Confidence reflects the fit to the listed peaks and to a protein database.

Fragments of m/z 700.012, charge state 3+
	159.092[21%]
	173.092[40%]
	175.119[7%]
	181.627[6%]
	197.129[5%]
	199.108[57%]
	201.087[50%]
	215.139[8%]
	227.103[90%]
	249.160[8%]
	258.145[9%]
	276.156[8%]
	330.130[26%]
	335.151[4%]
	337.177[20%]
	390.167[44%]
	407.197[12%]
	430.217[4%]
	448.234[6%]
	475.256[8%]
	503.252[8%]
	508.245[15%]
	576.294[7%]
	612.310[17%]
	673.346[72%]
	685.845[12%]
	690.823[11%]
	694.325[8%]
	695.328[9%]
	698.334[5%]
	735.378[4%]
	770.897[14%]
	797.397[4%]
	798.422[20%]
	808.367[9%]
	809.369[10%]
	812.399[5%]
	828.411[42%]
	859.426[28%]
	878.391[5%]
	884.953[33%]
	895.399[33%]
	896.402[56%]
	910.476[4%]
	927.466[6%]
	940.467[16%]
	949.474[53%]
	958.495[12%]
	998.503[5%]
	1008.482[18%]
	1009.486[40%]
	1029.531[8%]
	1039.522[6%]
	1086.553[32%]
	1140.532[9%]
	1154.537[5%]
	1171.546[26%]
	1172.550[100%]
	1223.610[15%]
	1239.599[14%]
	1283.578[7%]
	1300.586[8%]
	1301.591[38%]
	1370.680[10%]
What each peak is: 175.12: y1 +R; 335.15: y2 +C(cam); 448.23: y3 +I; 576.29: y4 +Q; 673.35: y5 +P; 337.18: y5++; 859.43: y6 +W; 430.22: y6++; 958.50: y7 +V; 1029.53: y8 +A; 1086.55: y9 +G; 1223.61: y10 +H; 612.31: y10++; 1370.68: y11 +F; 685.85: y11++; 735.38: y12++ +V; 770.90: y13++ +A; 828.41: y14++ +D; 884.95: y15++ +I; 949.47: y16++ +E; 201.09: b2 +AE; 330.13: b3 +E; 1140.53: b11; 1239.60: b12 +V; 940.47: y16-H2O++; 173.09: a2; 159.09: immonium W
Leading candidate: AEEIDAVFHGAVWPQIC(cam)R - confident
Formula: C94H140N26O27S | Theoretical neutral mass: 2097.0102 Da | Intensity explained: 45% | Bonds covered: 16 of 17 | Order taken from the database: A1-E2

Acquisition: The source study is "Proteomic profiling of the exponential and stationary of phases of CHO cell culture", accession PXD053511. Organism of origin: Cricetulus griseus. Conditions of this sample: strain: CHO-K1GS (non-antibody producing); material: cell pellet; medium: CD FortiCHO with 4 mM L-glutamine; treatment: cycloheximide before harvest; dose: 100 µg/ml for 5 min; time: 96 h (exponential phase). Proteins were cut into peptides with trypsin. Acquired on Orbitrap Eclipse with HCD.